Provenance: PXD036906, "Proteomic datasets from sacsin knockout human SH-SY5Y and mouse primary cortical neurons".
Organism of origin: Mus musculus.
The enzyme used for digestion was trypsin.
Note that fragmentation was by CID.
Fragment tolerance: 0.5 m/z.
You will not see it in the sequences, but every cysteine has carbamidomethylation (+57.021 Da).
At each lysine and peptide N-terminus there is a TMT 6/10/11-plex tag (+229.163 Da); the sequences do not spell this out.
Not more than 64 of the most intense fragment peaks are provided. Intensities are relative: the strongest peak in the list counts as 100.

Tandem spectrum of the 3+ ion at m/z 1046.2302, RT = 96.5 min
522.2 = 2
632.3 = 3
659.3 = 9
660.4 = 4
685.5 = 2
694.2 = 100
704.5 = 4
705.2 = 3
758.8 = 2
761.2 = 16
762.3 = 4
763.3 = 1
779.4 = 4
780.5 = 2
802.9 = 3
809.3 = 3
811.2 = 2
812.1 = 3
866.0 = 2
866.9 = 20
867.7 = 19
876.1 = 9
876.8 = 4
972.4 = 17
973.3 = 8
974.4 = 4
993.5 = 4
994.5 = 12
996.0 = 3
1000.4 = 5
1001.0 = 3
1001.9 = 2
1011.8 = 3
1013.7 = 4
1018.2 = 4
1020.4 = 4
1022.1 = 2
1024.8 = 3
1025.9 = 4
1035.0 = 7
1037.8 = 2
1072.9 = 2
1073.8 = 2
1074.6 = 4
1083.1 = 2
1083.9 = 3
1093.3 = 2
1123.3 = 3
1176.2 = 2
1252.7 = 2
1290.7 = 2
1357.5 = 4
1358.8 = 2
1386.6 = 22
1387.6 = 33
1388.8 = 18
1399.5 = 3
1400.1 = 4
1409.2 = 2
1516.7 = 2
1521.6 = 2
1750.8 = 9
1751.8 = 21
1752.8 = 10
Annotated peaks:
694.2 → y12²⁺
1386.6 → y12
866.9 → b15-H2O²⁺
972.4 → b7
761.2 → b13²⁺
1750.8 → b15
876.1 → b15²⁺
659.3 → b4
973.3 → b7 M+1
993.5 → y8
660.4 → b4 M+1
632.3 → y5-H2O
1358.8 → b24²⁺
1083.1 → y20²⁺
522.2 → y4
Hits:
1) QVTTPSEPPAGLLTEPPQATELQTVFR, 0.90
Modifications: only the fixed ones | Formula: C137[13C]4H227N34[15N]O45 | Precursor mass error: +1.0 ppm | Backbone bonds with an ion: 7 of 26 | Species: Mus musculus | Residues whose order the peaks leave open: Q1-T4, P5-E7, P8-L13, T14-E15, P16-A19, T20-Q23, V25-R27